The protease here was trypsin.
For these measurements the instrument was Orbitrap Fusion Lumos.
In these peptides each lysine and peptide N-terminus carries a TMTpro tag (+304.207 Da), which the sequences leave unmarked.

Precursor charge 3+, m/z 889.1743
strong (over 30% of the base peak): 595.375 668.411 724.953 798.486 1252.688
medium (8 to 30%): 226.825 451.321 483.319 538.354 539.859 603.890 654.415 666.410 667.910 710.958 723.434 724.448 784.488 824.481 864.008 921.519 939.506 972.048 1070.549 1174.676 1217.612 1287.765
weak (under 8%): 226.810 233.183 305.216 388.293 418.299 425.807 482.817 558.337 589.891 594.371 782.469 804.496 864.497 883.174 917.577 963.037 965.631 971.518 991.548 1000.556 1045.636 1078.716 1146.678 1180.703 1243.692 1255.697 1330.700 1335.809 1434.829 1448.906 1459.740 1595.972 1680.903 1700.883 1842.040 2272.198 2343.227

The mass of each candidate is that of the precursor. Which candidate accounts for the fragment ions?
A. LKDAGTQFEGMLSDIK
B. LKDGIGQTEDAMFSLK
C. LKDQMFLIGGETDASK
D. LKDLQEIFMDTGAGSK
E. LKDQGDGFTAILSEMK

Option D. b and y ions that find a matching peak: 6 for A, 6 for B, 7 for C, 30 for D and 6 for E.

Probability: 0.99
Marked peaks: 305.216 cleaved tag; 418.299 b1; 425.807 b2++; 451.321 y1; 483.319 b3++; 538.354 y2; 539.859 b4++; 595.375 y3; 603.890 b5++; 666.410 y4; 668.411 b6++; 723.434 y5; 724.953 b7++; 798.486 b8++; 824.481 y6; 864.008 b9++; 883.174 precursor-H2O+++; 921.519 b10++; 939.506 y7; 963.037 b11-H2O++; 965.631 b3; 972.048 b11++; 991.548 b12-H2O++; 1000.556 b12++; 1070.549 y8; 1078.716 b4; 1217.612 y9; 1330.700 y10; 1335.809 b6; 1448.906 b7; 1459.740 y11; 1595.972 b8; 1700.883 y13; 1842.040 b10